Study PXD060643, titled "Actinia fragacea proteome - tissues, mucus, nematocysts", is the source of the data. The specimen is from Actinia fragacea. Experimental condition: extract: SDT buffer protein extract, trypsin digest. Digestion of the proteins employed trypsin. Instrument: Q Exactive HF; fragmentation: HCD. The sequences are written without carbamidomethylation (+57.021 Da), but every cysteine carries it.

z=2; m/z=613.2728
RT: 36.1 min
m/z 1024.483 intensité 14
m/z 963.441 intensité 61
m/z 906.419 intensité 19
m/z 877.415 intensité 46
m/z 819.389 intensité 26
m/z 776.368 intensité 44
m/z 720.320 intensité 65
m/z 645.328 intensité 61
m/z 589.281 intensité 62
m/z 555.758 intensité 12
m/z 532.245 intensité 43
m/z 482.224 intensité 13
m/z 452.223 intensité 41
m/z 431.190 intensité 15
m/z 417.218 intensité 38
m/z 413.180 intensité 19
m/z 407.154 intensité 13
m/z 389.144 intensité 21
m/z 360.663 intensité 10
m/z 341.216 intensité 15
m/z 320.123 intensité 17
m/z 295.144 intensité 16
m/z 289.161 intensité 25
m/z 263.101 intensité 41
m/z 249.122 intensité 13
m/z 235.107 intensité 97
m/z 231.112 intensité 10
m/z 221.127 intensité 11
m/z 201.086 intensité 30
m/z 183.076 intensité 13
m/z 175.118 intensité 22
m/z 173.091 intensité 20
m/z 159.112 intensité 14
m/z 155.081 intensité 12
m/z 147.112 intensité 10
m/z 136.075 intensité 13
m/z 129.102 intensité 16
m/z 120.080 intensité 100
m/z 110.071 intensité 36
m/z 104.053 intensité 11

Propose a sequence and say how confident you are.
DFGSVMHYGGR
ID confidence: confident
Close rivals: -

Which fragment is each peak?
y1 175.118; y3 289.161; y4 452.223; y5 589.281; y5^2 295.144; y6 720.320; y6^2 360.663; y7 819.389; y8 906.419; y9 963.441; y9^2 482.224; y10^2 555.758; b2 263.101; b3 320.123; b4 407.154; b4-H2O 389.144; a2 235.107; imm. M 104.053; imm. H 110.071; imm. F 120.080; imm. Y 136.075

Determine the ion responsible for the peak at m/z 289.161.
m/z 289.161: y3, the last 3 residues (GGR), charge 1+.

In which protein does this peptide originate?
Metalloendopeptidase (LOC116306207, A0A6P8J3F8, Actinia tenebrosa), residues 197 to 207.

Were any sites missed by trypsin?
There are none.